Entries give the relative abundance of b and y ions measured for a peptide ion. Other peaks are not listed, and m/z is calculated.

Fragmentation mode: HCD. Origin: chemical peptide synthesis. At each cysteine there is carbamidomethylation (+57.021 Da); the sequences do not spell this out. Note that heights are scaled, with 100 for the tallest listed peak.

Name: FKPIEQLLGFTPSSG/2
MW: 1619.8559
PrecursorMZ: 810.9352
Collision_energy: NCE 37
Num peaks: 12
163.07 14 y2
250.10 28 y3
276.17 14 b2
347.16 100 y4
448.20 15 y5
615.35 3 b5
737.40 3 y14 2+
743.41 4 b6
856.49 6 b7
969.58 6 b8
1026.60 7 b9
1173.67 6 b10

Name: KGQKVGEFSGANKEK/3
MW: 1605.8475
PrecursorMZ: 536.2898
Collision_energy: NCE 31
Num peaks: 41
147.11 26 y1
186.12 3 b2
271.18 1 b5 2+
276.16 14 y2
295.17 2 y5 2+
314.18 14 b3
323.68 9 y6 2+
364.21 10 b7 2+
367.20 26 y7 2+
404.25 6 y3
437.74 15 b8 2+
440.73 24 y8 2+
442.28 11 b4
481.26 9 b9 2+
505.25 4 y9 2+
509.77 4 b10 2+
518.29 13 y4
533.76 12 y10 2+
541.35 8 b5
545.29 5 b11 2+
583.30 7 y11 2+
589.33 14 y5
598.37 3 b6
602.31 8 b12 2+
646.35 60 y6
647.34 34 y12 2+
666.36 12 b13 2+
711.37 10 y13 2+
727.41 16 b7
730.88 39 b14 2+
733.38 75 y7
739.88 100 y14 2+
874.48 7 b8
880.45 23 y8
961.51 4 b9
1009.49 3 y9
1066.52 13 y10
1089.57 2 b11
1165.58 6 y11
1203.61 3 b12
1293.68 1 y12

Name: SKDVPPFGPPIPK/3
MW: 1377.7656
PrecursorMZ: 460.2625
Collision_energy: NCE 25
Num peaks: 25
147.11 7 y1
216.13 4 b2
244.17 39 y2
264.14 39 b5 2+
276.18 28 y5 2+
304.69 8 y6 2+
312.67 48 b6 2+
331.16 1 b3
386.21 6 b7 2+
414.72 13 b8 2+
426.75 8 y8 2+
430.23 58 b4
454.30 19 y4
463.24 2 b9 2+
475.28 28 y9 2+
511.77 4 b10 2+
527.28 83 b5
551.36 45 y5
568.31 1 b11 2+
608.38 100 y6
624.34 11 b6
755.45 60 y7
771.40 9 b7
828.43 13 b8
852.50 28 y8

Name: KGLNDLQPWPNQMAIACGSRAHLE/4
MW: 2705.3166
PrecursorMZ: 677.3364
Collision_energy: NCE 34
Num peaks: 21
148.06 73 y1
261.14 18 y2
321.18 4 b6 2+
385.20 8 y7 2+
385.21 8 b7 2+
398.20 4 y3
469.24 5 y4
528.28 31 b5
552.26 11 y15 3+
592.80 5 y11 2+
641.36 27 b6
722.35 5 y13 2+
769.42 100 b7
779.37 12 y14 2+
827.89 54 y15 2+
929.43 20 y8
1000.46 43 y9
1052.55 12 b9
1113.55 17 y10
1184.58 19 y11
1315.62 9 y12

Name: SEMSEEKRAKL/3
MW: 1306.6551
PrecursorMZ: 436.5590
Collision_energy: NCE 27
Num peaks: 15
132.10 1 y1
217.08 22 b2
260.20 1 y2
308.22 3 y5 2+
348.12 1 b3
372.74 2 y6 2+
437.26 2 y7 2+
480.78 28 y8 2+
546.30 100 y9 2+
588.79 1 b10 2+
610.82 14 y10 2+
615.43 3 y5
744.47 2 y6
873.52 1 y7
960.55 3 y8

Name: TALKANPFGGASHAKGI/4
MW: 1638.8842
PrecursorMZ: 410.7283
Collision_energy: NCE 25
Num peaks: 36
132.10 3 y1
173.09 32 b2
189.12 7 y2
263.16 7 y5 2+
286.18 3 b3
300.18 2 b6 2+
306.68 10 y6 2+
317.22 7 y3
342.20 6 y7 2+
347.85 53 y11 3+
348.71 9 b7 2+
370.71 14 y8 2+
388.26 11 y4
399.22 100 y9 2+
414.27 3 b4
450.75 1 b9 2+
452.25 27 y14 3+
472.75 30 y10 2+
479.26 1 b10 2+
484.60 5 b15 3+
485.31 10 b5
489.94 68 y15 3+
513.62 30 y16 3+
521.28 66 y11 2+
525.31 11 y5
578.30 7 y12 2+
599.35 39 b6
612.35 9 y6
613.82 18 y13 2+
677.86 13 y14 2+
696.40 1 b7
734.41 1 y15 2+
740.40 5 y8
797.43 21 y9
944.49 4 y10
1041.55 4 y11

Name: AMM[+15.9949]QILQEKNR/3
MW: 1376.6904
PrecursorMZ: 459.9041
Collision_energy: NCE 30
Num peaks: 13
175.12 68 y1
203.08 20 b2
289.16 11 y2
394.22 30 y6 2+
417.26 14 y3
450.77 28 y7 2+
514.80 17 y8 2+
546.30 40 y4
588.31 100 y9 2+
653.83 7 y10 2+
674.36 69 y5
787.44 65 y6
900.53 26 y7

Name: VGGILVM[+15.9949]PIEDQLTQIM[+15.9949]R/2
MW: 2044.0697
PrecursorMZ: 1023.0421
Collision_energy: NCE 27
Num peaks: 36
175.12 6 y1
214.12 4 b3
322.15 7 y2
327.20 20 b4
435.24 8 y3
440.29 44 b5
539.36 26 b6
563.30 9 y4
631.82 1 y10 2+
664.34 11 y5
680.35 10 y11 2+
686.39 34 b7
753.87 16 y12 2+
777.43 5 y6
783.44 2 b8
803.40 4 y13 2+
859.94 7 y14 2+
896.53 5 b9
905.49 9 y7
916.49 1 y15 2+
945.00 1 y16 2+
973.51 1 y17 2+
1020.51 9 y8
1025.57 1 b10
1140.60 1 b11
1149.56 15 y9
1262.64 3 y10
1268.66 2 b12
1359.69 100 y11
1381.74 2 b13
1482.79 1 b14
1506.73 41 y12
1605.80 13 y13
1610.85 1 b15
1718.88 4 y14
1723.93 1 b16

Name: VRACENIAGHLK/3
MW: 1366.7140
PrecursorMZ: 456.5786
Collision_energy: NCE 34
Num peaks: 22
147.11 8 y1
199.13 1 y3 2+
227.64 2 y4 2+
244.13 3 b4 2+
256.18 14 b2
260.20 15 y2
263.16 4 y5 2+
308.65 6 b5 2+
319.70 1 y6 2+
327.21 8 b3
365.67 5 b6 2+
397.26 11 y3
422.21 3 b7 2+
454.28 39 y4
487.24 40 b4
525.31 87 y5
616.29 49 b5
638.40 14 y6
730.33 100 b6
752.44 4 y7
843.41 4 b7
971.47 3 b9

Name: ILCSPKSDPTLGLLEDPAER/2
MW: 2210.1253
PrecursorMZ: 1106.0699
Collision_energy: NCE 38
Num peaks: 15
175.12 13 y1
227.18 8 b2
387.21 5 b3
472.25 100 y4
587.28 5 y5
716.32 2 y6
829.41 5 y7
869.45 3 y16 2+
901.44 8 b8
942.49 2 y8
999.51 10 y9
1112.59 2 y10
1310.70 29 y12
1425.72 2 y13
1512.75 2 y14

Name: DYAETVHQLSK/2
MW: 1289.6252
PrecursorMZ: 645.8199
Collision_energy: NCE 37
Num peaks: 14
147.11 47 y1
234.14 32 y2
279.10 71 b2
347.23 11 y3
350.13 19 b3
471.26 7 y8 2+
475.29 100 y4
506.77 7 y9 2+
612.35 46 y5
711.41 14 y6
812.46 19 y7
941.51 20 y8
944.41 7 b8
1012.54 24 y9

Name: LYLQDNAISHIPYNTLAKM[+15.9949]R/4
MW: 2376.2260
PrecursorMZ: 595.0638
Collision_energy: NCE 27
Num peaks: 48
175.12 1 y1
261.15 1 y4 2+
277.15 47 b2
317.69 1 y5 2+
322.15 1 y2
338.18 3 y8 3+
368.21 1 y6 2+
390.24 5 b3
425.23 2 y7 2+
450.25 2 y3
453.91 1 y11 3+
482.92 2 y12 3+
506.77 1 y8 2+
518.30 1 b4
520.62 1 y13 3+
521.29 8 y4
544.30 1 y14 3+
555.29 23 y9 2+
578.29 2 b10 2+
582.31 4 y15 3+
611.83 4 y10 2+
620.65 20 y16 3+
633.32 1 b5
634.37 3 y5
634.84 1 b11 2+
663.34 36 y17 3+
680.36 11 y11 2+
683.36 1 b12 2+
701.03 100 y18 3+
723.88 14 y12 2+
735.42 3 y6
747.37 1 b6
755.39 18 y19 3+
764.89 1 b13 2+
780.42 6 y13 2+
815.94 4 y14 2+
818.40 1 b7
821.91 1 b14 2+
849.46 2 y7
872.96 5 y15 2+
930.48 20 y16 2+
931.49 10 b8
964.50 1 b17 2+
994.50 5 y17 2+
1012.52 1 y8
1109.58 8 y9
1155.58 1 b10
1222.66 1 y10

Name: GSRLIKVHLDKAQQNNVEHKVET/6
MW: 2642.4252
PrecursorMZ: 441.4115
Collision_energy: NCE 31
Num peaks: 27
120.07 100 y1
145.06 6 b2
297.86 8 b8 3+
301.16 43 b3
307.17 15 y5 2+
373.89 16 b10 3+
377.75 7 b7 2+
414.25 41 b4
421.22 10 y7 2+
440.27 11 b12 3+
446.28 98 b8 2+
476.27 32 y4
478.25 10 y8 2+
482.96 13 b13 3+
502.82 15 b9 2+
525.64 7 b14 3+
527.33 23 b5
547.27 15 y14 3+
560.34 49 b10 2+
563.66 33 b15 3+
584.97 10 y15 3+
601.67 37 b16 3+
613.33 43 y5
655.42 15 b6
723.93 8 b13 2+
742.37 17 y6
754.49 6 b7